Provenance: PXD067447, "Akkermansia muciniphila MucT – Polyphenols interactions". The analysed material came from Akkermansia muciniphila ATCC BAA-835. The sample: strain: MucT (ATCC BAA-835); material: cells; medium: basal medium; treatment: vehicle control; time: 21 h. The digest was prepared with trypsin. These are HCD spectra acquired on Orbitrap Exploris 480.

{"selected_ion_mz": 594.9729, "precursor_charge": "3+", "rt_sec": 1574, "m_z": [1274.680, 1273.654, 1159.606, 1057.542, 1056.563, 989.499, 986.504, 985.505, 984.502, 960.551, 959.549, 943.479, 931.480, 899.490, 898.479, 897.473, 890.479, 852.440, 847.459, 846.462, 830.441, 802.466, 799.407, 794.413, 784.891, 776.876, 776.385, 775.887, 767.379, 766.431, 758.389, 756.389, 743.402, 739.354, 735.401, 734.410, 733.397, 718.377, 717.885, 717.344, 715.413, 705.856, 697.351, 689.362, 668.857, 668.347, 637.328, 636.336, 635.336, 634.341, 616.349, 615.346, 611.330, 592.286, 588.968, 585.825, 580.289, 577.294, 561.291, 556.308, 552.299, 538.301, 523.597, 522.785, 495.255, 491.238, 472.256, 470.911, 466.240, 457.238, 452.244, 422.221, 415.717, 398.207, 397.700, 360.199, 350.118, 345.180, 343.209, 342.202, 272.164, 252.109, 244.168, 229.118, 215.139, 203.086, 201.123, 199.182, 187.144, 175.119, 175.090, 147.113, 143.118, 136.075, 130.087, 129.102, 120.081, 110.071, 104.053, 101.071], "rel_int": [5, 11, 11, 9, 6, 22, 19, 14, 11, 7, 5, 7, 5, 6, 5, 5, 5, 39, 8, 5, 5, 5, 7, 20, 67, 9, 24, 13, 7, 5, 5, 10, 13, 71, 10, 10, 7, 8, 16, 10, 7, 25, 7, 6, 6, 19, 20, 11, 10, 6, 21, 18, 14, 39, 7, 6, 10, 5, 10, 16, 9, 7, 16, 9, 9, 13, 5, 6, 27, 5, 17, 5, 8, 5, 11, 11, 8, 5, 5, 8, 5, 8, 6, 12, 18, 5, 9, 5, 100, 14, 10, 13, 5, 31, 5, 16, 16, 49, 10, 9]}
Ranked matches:
* TLGTHNGLHLFTMGQR [99%]
PTMs: none | Calculated monoisotopic mass: 1781.8995 Da | Mass error: -1.5 ppm | Matched intensity: 55% | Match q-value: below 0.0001 | Protein match: tRNA-specific 2-thiouridylase MnmA (mnmA, B2UPK4) | Protein's organism: Akkermansia muciniphila | Order taken from the database: G7-L8, G14-Q15
Peak assignments: 101.071 imm(Q) | 104.053 imm(M) | 110.071 imm(H) | 120.081 imm(F) | 175.119 y1 | 187.144 a2 | 215.139 b2 | 244.168 a3 | 252.109 int. HN | 272.164 b3 | 360.199 y3 | 457.238 b9-H2O++ | 466.240 b9++ | 491.238 y4 | 495.255 y8++ | 522.785 b10++ | 523.597 y14+++ | 561.291 y15+++ | 588.968 precursor-H2O+++ | 592.286 y5 | 637.328 y11++ | 697.351 y12-NH3++ | 705.856 y12++ | 739.354 y6 | 756.389 y13++ | 775.887 y14-H2O++ | 776.385 y14-NH3++ | 784.891 y14++ | 794.413 b8 | 852.440 y7 | 931.480 b9 | 989.499 y8 | 1159.606 y10 | 1273.654 y11 | 1274.680 b12-H2O